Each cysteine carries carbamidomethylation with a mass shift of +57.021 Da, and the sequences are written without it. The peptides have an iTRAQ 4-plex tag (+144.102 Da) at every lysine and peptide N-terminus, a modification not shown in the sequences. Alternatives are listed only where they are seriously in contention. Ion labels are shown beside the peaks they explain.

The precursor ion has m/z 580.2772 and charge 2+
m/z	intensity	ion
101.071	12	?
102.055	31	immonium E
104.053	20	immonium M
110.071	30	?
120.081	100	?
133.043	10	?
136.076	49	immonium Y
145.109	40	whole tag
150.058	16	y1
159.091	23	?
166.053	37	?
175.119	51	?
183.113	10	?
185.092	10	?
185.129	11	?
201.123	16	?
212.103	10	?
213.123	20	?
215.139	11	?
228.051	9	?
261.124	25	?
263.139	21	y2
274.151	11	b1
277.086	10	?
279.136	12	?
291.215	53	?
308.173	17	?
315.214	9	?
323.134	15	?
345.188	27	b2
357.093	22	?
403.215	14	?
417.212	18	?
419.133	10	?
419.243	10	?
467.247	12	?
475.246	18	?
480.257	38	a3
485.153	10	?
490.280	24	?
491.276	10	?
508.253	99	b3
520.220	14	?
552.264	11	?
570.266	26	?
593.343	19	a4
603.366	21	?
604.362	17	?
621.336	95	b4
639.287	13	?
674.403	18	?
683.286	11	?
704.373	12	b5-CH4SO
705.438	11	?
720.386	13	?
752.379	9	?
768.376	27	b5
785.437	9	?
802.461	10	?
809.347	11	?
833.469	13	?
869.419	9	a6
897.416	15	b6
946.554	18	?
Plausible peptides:
  EAYLM(+15.99)ELM - 75%
  EAYLMELM(+15.99) - 25%
From protein: Dual specificity phosphatase 21 (Dusp21, Q9D9D8); Protein positions: 182-189; Protein's organism: Mus musculus

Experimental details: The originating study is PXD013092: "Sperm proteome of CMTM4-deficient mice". Species of origin: Mus musculus. Experimental condition: material: sperm; itraq mix: Cmtm4 knockout and wild type. The proteins underwent trypsin digestion. Tandem mass spectra were obtained on Q Exactive.